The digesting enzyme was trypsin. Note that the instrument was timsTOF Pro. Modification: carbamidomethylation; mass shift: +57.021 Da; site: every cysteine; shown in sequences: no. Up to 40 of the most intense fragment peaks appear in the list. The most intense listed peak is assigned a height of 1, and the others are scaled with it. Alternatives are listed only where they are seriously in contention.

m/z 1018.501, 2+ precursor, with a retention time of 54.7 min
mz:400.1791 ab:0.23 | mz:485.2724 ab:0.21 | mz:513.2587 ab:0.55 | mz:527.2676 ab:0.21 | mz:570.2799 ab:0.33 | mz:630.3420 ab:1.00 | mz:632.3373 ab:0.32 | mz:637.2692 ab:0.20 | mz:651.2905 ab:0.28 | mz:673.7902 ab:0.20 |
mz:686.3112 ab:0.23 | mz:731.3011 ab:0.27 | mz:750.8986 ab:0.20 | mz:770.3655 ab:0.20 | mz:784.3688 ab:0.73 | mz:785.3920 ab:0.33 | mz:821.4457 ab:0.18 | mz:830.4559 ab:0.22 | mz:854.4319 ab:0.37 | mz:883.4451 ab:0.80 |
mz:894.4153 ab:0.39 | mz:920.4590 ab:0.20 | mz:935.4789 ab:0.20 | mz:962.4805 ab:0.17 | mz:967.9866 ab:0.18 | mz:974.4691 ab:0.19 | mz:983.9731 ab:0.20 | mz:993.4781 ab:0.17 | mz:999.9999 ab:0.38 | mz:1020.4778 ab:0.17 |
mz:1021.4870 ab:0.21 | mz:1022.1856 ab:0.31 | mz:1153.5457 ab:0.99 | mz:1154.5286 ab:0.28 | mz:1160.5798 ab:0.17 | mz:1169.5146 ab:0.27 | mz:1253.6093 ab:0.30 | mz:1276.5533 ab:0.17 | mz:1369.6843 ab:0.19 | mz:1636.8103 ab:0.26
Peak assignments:
630.3420  y6
1153.5457  y10
883.4451  b9
784.3688  b8
513.2587  b5
854.4319  y16++
570.2799  b6
1636.8103  y15
400.1791  b4
830.4559  y8
974.4691  y18-NH3++
1276.5533  b12-NH3
ID: AQEALGDVVYCSLPEVGTK
Confidence in the match: fairly high
Also possible: none
Modified residues: only the fixed ones
Theoretical neutral mass: 2034.9932 Da
Share of listed intensity explained: 47%
Bond coverage: 8 of 18
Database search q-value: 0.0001
Observed mass: 2034.987 Da